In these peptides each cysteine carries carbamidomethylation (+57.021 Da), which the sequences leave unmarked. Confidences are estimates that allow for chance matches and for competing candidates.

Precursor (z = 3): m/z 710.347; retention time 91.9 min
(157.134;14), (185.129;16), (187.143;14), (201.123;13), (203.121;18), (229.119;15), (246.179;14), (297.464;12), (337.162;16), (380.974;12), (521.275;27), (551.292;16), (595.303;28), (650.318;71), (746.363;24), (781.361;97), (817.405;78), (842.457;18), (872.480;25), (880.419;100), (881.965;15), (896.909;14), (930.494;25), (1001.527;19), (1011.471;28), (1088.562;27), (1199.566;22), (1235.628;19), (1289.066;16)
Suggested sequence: KNSSTIDALSTMVMEGSMVK (90%)
Modifications: none | Elemental formula: C87H153N23O32S3 | Explained intensity: 67% | Bond coverage: 9 of 19 | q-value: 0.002 | Protein match: Glyceraldehyde-3-phosphate dehydrogenase 1 (gapA, P09124) | Position in protein: 289-308 | Species: Bacillus subtilis | Observed mass: 2128.019 Da | Order not fixed by the main ion series: K1-D7, S10-T11, G16-M18, V19-K20
Annotated peaks: 880.419 (y8), 781.361 (y7), 817.405 (b8), 650.318 (y6), 1011.471 (y9), 521.275 (y5), 930.494 (b9), 746.363 (b7), 1199.566 (y11), 185.129 (AL internal), 229.119 (ID internal), 246.179 (y2), 157.134 (AL-CO internal), 201.123 (LS internal)

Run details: The study covers Escherichia coli and Bacillus subtilis subsp. subtilis 6051-HGW. The sample: strain: ATCC 6051; material: cells; medium: Bacillus minimal medium with glucose; treatment: glucose-2-13C labeling; dose: 0% 13C2 glucose (natural abundance). The enzyme used for digestion was trypsin. For these measurements the instrument was Q Exactive Plus and fragmentation was done by HCD.